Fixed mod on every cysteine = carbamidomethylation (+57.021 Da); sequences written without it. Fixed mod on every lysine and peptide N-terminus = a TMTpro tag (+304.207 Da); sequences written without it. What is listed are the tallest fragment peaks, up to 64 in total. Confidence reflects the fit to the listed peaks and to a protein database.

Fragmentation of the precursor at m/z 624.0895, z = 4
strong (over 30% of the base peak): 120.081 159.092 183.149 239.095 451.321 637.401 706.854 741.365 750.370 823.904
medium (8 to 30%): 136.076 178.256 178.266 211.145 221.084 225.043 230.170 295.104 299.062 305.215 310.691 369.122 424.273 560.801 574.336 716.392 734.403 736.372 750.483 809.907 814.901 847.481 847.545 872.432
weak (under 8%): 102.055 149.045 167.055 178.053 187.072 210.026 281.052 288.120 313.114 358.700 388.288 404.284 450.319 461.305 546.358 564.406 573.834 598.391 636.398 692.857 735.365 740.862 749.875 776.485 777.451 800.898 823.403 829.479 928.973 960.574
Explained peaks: 451.321 y1 +K, 637.401 y2 +W, 750.483 y3 +L, 847.545 y4 +P, 424.273 y4++, 560.801 b8++, 706.854 b10++ +EY, 750.370 b11++ +S, 823.904 b12++ +F, 872.432 b13++ +P, 928.973 b14++ +L, 310.691 y2-NH3++, 741.365 b11-H2O++, 814.901 b12-H2O++, 183.149 internal PL-CO, 211.145 internal PL, 288.120 internal SAE, 102.055 immonium E, 120.081 immonium F, 136.076 immonium Y, 159.092 immonium W, 305.215 intact tag
Sequences that fit: {"ETDRGVSAEYSFPLWK": 0.90}
Modifications: only the fixed ones
Formula: C102[13C]14H175N23[15N]4O33
Mass error: +3.7 ppm
Intensity explained: 63%
Backbone bonds with an ion: 7 of 15
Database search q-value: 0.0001
Protein: Sorting and assembly machinery component 50 homolog (Samm50, Q8BGH2)
Organism: Mus musculus

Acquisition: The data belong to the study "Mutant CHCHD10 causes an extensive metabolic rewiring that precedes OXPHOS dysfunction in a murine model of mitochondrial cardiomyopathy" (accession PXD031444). organism=Mus musculus. Protease for the digest: trypsin. The spectra come from Orbitrap Fusion Lumos, and fragmentation was by HCD.